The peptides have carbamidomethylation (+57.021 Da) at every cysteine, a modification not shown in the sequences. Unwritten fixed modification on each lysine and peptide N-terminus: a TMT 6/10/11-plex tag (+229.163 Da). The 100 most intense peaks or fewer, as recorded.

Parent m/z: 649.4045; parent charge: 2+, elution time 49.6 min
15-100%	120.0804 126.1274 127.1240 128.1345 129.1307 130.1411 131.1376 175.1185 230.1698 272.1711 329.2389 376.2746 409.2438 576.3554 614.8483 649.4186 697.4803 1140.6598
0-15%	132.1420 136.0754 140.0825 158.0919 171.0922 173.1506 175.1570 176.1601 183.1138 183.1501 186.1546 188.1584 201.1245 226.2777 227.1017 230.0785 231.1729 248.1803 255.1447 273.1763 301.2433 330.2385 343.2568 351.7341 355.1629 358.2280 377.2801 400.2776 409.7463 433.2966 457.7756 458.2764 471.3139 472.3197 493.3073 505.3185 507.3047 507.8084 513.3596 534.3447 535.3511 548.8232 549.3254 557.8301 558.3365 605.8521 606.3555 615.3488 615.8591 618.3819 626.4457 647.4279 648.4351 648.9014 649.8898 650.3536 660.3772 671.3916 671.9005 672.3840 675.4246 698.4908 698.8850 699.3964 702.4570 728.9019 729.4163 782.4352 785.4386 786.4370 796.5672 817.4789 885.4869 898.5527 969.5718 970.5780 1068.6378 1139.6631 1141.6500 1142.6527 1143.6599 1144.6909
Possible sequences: {"VALLAVTEPR": "99%"}
PTMs: only the fixed ones; Formula: C56[13C]4H105N14[15N]O16; Precursor mass error: -1.8 ppm; Backbone bonds with an ion: 7 of 9; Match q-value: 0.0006; Species: Homo sapiens; Residues the ladder does not order: V6-E8
Matched peaks: 128.13 -> tag reporter, 130.14 -> tag reporter, 126.13 -> tag reporter, 127.12 -> tag reporter, 129.13 -> tag reporter, 230.17 -> tag ion, 131.14 -> tag reporter, 272.17 -> y(2), 175.12 -> y(1), 697.48 -> b(5), 329.24 -> b(1), 255.14 -> y(2)-17, 301.24 -> a(1), 513.36 -> b(3), 400.28 -> b(2), 969.57 -> y(9), 626.45 -> b(4), 231.17 -> tag ion M+1, 158.09 -> y(1)-17, 785.44 -> y(7), 970.58 -> y(9) M+1, 132.14 -> tag reporter M+1, 273.18 -> y(2) M+1, 898.55 -> y(8)

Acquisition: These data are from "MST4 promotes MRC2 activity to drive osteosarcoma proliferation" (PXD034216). The sample comes from Homo sapiens. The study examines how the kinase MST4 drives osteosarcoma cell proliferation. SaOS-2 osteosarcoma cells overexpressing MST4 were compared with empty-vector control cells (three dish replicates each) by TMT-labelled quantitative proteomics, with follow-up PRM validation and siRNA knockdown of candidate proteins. Sample conditions: strain: SaOS-2; material: osteosarcoma cells; tmt mix: MST4 overexpression and empty vector control, three replicates each. Proteins were subjected to digestion with trypsin. Instrument: Orbitrap Fusion, HCD.